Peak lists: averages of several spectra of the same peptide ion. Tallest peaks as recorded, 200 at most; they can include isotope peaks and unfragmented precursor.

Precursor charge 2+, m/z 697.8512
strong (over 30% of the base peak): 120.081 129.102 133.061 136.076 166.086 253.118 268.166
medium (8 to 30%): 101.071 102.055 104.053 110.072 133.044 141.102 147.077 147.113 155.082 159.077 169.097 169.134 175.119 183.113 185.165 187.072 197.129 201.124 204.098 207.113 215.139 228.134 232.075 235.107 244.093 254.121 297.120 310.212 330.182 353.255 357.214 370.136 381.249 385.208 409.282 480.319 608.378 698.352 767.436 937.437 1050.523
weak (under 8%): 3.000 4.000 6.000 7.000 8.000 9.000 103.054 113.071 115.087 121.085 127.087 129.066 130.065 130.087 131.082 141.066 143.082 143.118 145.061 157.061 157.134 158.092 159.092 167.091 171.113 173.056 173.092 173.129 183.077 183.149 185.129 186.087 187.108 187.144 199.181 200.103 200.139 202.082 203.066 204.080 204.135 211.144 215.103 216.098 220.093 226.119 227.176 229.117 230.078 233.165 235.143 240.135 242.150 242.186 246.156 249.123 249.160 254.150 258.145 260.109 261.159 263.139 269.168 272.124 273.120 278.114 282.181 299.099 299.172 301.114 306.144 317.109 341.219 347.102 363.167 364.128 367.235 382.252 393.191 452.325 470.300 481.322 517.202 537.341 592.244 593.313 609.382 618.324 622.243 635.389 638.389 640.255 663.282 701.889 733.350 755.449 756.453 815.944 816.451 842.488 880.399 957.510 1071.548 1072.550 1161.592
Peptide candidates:
1) APVIVQFSN(deam)GGASF (0.99)
Formula: C64H95N15O20; Calculated monoisotopic mass: 1393.6878 Da; Intensity explained: 39%; Backbone bonds with an ion: 10 of 13; From protein: Fructose-bisphosphate aldolase class 2 (fbaA, P0AB71); Location: 55-68; Species: Escherichia coli
Fragment assignments:
ion	m/z
immonium Q	101.07
immonium F	120.08
immonium F+i	121.09
a2	141.10
y1	166.09
y1+i	167.09
b2	169.10
GGA internal	186.09
GAS internal	216.10
N(deam)GG internal	230.08
y2-18	235.11
y2	253.12
y2+i	254.12
b3	268.17
b3+i	269.17
GGAS internal	273.12
N(deam)GGA internal	301.11
y3-18	306.14
PVI internal	310.21
SN(deam)GG internal	317.11
IVQ internal	341.22
a4	353.26
y4-18	363.17
b4	381.25
b4+i	382.25
PVIV internal	409.28
a5	452.33
b5	480.32
b5+i	481.32
PVIVQ internal	537.34
b6	608.38
b6+i	609.38
y7-18	622.24
y7	640.26
b7	755.45
b7+i	756.45
b9	957.51
b11	1071.55
b11+i	1072.55

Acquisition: Sample from Escherichia coli. Acquired with HCD fragmentation.